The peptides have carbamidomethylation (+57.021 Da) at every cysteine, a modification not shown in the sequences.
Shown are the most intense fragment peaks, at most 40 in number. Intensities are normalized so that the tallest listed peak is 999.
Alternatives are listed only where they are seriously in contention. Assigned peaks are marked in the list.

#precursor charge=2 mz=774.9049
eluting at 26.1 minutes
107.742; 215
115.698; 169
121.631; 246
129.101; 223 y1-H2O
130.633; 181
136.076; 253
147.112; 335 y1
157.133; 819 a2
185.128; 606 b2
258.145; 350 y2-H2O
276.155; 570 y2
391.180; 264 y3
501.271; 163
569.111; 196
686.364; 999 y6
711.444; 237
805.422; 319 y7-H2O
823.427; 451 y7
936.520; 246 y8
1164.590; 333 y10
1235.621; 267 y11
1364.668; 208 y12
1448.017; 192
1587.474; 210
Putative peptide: AIEANNIHPVVDEK [very strong, 99%]
Intensity explained: 74%
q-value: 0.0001

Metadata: Sample from Aspergillus brasiliensis CBS 101740. Experimental condition: strain: CBS 101740; material: conidia; treatment: pulsed light; dose: 1.24 J/cm2. Proteins were subjected to digestion with trypsin. MS used: Q Exactive HF.